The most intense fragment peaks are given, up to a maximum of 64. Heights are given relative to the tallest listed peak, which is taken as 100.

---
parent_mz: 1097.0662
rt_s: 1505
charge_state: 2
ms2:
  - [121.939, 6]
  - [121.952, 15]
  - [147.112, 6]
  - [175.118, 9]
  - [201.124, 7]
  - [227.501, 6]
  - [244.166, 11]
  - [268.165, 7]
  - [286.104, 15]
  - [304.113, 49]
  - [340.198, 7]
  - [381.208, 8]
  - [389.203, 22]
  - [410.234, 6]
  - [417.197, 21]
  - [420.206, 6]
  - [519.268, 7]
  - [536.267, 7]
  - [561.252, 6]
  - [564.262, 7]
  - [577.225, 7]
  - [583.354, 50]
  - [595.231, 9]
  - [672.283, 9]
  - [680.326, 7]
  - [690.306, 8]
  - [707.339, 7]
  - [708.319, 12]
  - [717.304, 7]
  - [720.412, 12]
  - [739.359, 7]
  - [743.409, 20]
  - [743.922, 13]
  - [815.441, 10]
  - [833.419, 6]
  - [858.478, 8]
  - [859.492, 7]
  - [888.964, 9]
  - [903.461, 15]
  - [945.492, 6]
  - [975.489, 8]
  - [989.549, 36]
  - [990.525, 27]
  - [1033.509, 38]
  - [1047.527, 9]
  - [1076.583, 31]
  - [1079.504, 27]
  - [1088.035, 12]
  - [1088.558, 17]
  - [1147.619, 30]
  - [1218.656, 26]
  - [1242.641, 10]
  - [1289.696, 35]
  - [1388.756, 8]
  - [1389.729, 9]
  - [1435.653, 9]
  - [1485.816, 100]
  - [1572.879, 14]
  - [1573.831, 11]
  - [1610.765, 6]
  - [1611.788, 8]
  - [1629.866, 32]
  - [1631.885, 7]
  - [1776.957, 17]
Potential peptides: {"TSDIFGSPVAAASPTAHPNKPK": "99%"}
Molecular formula: C97H153N27O31
Mass error: -2.2 ppm
Share of listed intensity explained: 61%
Cleavages seen: 14 of 21
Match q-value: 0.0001
From protein: Jupiter microtubule associated homolog 2 (JPT2, A0AAA9SSJ4)
Neutral mass: 2192.118 Da
Order not fixed by the main ion series: T1-D3, G6-S7, P14-A16, P18-K20
Annotated peaks: y1 (147.112); y2 (244.166); int. PVA (268.165); b3-H2O (286.104); b3 (304.113); int. PNK (340.198); a4 (389.203); b4 (417.197); a5 (536.267); b5 (564.262); y5 (583.354); a7 (680.326); b7-H2O (690.306); b7 (708.319); y6 (720.412); y15²⁺ (743.409); y17²⁺ (815.441); y18²⁺ (888.964); y9 (989.549); y10 (1076.583); prec-NH3²⁺ (1088.558); y11 (1147.619); y12 (1218.656); y13 (1289.696); y14 (1388.756); y15 (1485.816); b17 (1610.765); y17 (1629.866)

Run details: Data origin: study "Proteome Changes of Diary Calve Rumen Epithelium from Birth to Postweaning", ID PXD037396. The sample originates from Bos taurus. Conditions of this sample: strain: Holstein; material: rumen epithelium. Proteins were digested with trypsin. Measured on Q Exactive HF (HCD).